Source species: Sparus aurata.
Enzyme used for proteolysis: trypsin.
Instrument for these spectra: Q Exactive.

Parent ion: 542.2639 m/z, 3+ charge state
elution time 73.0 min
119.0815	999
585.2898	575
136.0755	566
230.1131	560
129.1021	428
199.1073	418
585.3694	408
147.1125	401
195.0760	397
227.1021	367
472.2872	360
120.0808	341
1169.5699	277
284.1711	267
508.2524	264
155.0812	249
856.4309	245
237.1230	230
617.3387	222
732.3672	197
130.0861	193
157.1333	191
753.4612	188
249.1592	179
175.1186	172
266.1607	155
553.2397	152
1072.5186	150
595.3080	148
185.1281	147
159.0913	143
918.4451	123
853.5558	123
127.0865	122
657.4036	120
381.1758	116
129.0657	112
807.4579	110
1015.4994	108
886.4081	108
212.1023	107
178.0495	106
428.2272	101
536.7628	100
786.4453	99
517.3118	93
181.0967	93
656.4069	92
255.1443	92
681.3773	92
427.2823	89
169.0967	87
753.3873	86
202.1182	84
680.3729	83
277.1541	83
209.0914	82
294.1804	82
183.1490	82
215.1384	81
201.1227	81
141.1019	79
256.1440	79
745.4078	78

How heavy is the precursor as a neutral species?
1623.770 Da, found by subtracting 1.00728 from the m/z and multiplying the difference by 3.

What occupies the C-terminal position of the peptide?
Lysine [K].

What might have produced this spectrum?
TQPEPGPWDGYIHK (prob. 99%)

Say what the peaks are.
147.1125 -> y1, 284.1711 -> y2, 617.3387 -> y5, 732.3672 -> y6, 918.4451 -> y7, 1015.4994 -> y8, 508.2524 -> y8(2+), 1072.5186 -> y9, 536.7628 -> y9(2+), 1169.5699 -> y10, 585.2898 -> y10(2+), 230.1131 -> b2, 129.1021 -> y1-18, 130.0861 -> y1-17, 266.1607 -> y2-18, 212.1023 -> b2-18, 202.1182 -> a2, 381.1758 -> internal PEPG, 553.2397 -> internal PGPWD, 136.0755 -> immonium Y, 159.0913 -> immonium W